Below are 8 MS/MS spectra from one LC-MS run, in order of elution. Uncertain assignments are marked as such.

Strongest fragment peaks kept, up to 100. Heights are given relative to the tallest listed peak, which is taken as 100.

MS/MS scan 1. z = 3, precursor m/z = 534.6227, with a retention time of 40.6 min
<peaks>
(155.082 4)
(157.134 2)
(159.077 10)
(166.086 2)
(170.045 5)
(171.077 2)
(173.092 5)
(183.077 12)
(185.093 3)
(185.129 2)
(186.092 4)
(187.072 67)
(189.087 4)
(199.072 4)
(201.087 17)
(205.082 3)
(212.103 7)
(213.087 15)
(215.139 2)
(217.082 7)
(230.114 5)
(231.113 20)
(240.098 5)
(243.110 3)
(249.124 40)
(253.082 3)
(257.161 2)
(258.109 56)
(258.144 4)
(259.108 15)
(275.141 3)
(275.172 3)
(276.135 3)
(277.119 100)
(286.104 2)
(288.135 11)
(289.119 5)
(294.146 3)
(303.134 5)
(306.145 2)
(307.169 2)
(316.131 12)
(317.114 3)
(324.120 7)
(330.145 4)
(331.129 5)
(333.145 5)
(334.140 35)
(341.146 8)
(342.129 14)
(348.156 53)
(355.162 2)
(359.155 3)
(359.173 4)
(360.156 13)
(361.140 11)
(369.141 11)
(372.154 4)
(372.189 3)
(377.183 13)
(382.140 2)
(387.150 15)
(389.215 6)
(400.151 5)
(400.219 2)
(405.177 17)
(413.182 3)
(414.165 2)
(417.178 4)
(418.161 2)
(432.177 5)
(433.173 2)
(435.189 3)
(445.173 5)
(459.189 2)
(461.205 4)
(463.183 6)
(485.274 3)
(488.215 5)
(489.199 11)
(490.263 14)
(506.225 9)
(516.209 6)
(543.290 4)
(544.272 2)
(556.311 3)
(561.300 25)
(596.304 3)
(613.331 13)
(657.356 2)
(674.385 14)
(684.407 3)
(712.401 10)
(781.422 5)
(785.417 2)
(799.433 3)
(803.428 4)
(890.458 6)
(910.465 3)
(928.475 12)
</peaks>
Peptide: unknown

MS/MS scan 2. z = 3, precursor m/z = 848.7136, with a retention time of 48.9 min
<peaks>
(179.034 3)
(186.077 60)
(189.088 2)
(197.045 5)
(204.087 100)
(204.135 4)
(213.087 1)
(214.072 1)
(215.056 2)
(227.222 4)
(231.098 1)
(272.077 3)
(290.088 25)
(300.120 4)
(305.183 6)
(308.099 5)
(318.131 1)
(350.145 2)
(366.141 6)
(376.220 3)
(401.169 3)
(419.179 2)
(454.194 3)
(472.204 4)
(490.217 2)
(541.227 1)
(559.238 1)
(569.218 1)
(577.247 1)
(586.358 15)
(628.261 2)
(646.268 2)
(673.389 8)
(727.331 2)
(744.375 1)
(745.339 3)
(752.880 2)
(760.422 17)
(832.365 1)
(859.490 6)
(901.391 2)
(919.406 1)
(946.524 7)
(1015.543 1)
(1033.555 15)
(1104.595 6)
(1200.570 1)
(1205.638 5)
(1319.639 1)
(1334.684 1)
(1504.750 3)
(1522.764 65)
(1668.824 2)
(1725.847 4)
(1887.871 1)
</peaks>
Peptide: not identified

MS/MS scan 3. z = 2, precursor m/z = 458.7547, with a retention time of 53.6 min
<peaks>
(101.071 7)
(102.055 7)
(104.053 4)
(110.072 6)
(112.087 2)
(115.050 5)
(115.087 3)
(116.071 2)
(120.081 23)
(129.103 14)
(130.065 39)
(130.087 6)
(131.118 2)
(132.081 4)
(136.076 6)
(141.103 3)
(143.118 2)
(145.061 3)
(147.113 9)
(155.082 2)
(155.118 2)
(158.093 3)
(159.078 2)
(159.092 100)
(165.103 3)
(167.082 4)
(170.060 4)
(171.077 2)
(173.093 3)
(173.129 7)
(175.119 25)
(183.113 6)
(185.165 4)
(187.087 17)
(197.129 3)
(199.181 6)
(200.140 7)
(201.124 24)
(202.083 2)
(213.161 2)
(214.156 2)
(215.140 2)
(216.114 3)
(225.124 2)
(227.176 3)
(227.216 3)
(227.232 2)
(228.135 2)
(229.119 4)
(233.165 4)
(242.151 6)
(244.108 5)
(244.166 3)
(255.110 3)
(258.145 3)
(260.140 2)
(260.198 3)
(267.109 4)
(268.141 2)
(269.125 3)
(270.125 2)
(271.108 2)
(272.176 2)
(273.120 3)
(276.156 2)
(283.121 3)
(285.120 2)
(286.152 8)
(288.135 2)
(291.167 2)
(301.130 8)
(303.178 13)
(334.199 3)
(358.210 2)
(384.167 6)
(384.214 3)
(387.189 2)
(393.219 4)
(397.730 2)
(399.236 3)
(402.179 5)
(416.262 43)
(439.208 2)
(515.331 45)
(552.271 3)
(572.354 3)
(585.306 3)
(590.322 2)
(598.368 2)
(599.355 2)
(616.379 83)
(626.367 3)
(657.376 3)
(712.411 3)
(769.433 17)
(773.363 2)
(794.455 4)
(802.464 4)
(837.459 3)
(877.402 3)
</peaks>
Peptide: GGWTVIQR
Conf.: fairly confident, 95%
Competing matches: nothing close
Bond coverage: 6 of 7
Interpreted peaks:
175.119,y1+
303.178,y2+
416.262,y3+
515.331,y4+
616.379,y5+
802.464,y6+
115.050,b2+
301.130,b3+
402.179,b4+
158.093,y1-NH3+
286.152,y2-NH3+
399.236,y3-NH3+
598.368,y5-H2O+
599.355,y5-NH3+
393.219,y6-NH3++
283.121,b3-H2O+
384.167,b4-H2O+
173.129,internal TV-CO
183.113,internal TV-H2O
185.165,internal VI-CO
201.124,internal TV
213.161,internal VI
214.156,internal IQ-CO
216.114,internal GW-CO
242.151,internal IQ
244.108,internal GW
260.140,internal WT-CO
270.125,internal WT-H2O
288.135,internal WT
101.071,imm(Q)
112.087,imm(R-NH3)
159.092,imm(W)

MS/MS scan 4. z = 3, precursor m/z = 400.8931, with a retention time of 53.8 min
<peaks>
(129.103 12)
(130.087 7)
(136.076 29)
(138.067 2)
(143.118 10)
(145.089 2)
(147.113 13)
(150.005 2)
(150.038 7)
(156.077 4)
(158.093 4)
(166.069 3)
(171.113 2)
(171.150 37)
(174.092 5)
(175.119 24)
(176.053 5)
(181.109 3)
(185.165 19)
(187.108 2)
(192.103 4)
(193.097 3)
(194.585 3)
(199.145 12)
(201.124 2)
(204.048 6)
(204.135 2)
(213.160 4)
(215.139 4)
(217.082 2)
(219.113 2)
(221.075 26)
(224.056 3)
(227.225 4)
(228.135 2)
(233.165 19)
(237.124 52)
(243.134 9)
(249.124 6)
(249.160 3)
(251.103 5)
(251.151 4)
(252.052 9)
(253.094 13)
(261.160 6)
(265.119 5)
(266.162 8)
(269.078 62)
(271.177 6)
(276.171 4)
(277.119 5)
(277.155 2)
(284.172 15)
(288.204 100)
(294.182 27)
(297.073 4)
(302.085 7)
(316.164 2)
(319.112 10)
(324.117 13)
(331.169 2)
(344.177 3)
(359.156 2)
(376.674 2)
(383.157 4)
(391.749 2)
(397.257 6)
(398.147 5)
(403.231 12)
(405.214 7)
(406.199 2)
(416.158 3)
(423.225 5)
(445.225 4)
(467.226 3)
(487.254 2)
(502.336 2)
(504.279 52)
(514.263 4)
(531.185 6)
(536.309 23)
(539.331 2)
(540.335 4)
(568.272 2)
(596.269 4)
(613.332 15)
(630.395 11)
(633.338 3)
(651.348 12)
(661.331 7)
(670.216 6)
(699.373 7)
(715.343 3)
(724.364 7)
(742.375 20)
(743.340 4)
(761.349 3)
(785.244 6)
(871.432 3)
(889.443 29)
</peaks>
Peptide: VVIFESELHK
Conf.: confident, 98%
Competing matches: nothing close
Bond coverage: 7 of 9
Protein match: Zona pellucida sperm-binding protein 3 (zp3e, A7MBZ6)
Organism: Danio rerio
Interpreted peaks:
147.113,y1+
284.172,y2+
397.257,y3+
613.332,y5+
742.375,y6+
889.443,y7+
445.225,y7++
199.145,b2+
129.103,y1-H2O+
130.087,y1-NH3+
266.162,y2-H2O+
724.364,y6-H2O+
871.432,y7-H2O+
171.150,a2+

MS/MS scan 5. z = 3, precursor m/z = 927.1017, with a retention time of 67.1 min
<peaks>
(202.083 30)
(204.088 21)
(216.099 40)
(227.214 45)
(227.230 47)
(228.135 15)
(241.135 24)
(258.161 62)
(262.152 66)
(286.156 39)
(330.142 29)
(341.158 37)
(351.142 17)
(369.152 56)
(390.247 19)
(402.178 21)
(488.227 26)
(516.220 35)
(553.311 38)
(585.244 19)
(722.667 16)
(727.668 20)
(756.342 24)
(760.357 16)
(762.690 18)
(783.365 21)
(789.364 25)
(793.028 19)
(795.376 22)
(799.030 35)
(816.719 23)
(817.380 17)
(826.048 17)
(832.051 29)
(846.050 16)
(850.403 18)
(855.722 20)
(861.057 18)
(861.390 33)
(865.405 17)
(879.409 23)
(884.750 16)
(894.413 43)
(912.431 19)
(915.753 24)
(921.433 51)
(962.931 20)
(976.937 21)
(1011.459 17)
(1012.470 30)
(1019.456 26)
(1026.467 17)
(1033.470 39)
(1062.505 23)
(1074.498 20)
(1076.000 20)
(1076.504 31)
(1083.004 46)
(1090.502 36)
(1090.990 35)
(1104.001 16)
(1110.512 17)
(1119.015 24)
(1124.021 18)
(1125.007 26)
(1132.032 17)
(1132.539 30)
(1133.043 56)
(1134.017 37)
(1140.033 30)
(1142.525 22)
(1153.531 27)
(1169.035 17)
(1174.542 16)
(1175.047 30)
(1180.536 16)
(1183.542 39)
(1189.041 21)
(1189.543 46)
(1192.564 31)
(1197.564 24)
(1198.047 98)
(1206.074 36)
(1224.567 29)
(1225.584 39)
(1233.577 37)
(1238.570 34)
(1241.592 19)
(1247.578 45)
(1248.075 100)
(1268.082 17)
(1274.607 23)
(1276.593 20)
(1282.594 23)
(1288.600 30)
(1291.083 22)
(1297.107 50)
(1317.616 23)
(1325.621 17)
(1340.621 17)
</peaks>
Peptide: no peptide assigned

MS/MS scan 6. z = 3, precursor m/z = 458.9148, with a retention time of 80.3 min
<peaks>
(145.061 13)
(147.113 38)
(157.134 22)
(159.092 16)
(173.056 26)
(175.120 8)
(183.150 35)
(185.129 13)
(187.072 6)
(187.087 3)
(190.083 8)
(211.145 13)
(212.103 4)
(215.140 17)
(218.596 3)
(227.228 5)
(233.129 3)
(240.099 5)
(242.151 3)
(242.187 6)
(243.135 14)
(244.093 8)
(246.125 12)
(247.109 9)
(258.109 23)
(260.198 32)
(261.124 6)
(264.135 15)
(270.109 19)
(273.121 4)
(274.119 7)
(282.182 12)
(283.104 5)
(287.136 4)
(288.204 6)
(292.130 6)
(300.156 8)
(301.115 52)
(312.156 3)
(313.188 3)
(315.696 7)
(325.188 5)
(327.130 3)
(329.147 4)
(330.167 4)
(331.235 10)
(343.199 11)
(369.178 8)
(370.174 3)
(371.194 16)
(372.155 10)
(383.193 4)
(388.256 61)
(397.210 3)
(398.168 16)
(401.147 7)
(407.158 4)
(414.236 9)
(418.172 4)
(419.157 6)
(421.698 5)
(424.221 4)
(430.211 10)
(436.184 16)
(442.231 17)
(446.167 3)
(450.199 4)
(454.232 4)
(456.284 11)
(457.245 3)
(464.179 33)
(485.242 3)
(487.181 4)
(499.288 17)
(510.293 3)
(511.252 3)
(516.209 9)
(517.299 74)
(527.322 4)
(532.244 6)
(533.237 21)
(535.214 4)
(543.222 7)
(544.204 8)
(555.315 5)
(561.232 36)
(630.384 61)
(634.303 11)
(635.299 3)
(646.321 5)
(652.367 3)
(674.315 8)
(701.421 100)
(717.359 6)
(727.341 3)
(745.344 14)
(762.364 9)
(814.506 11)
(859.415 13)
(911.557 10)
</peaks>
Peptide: no peptide assigned

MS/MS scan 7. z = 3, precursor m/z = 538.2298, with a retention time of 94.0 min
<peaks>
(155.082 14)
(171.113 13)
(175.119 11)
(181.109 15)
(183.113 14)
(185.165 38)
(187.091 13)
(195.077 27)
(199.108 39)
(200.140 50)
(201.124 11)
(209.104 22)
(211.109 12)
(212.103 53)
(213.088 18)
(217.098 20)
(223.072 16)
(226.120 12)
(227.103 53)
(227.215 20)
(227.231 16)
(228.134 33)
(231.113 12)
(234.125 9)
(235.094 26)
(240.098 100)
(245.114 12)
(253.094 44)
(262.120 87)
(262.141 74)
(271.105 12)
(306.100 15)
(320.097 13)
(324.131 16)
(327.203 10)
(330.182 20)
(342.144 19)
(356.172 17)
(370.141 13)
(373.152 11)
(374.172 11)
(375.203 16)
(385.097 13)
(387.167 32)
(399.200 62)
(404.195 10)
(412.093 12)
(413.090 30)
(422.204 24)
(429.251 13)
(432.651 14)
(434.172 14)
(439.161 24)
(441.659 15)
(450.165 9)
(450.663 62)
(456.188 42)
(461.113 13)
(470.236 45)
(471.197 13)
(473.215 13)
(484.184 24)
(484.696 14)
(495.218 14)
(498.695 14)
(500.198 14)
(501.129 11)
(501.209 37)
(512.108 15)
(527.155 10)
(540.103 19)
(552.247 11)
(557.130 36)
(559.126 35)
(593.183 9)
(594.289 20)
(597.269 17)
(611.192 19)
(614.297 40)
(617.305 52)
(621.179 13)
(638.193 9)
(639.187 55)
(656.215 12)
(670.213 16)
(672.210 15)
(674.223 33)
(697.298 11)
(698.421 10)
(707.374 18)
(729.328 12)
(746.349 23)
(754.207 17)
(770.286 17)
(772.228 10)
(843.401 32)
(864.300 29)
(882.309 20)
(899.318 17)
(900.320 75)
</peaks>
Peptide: no reliable match

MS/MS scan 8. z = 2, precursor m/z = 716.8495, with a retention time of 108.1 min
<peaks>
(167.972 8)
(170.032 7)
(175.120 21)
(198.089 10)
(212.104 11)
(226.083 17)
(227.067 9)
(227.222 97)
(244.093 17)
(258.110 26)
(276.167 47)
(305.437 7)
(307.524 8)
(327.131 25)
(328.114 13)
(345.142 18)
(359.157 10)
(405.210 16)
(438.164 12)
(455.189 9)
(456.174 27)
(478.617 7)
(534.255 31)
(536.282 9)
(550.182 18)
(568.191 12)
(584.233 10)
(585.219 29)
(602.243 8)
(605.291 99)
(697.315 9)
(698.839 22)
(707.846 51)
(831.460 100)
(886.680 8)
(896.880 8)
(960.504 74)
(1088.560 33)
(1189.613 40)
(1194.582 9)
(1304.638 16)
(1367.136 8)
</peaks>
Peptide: none found

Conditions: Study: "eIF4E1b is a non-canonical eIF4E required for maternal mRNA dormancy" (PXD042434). Source species: Danio rerio. The protease here was trypsin. Ion dissociation was performed by HCD.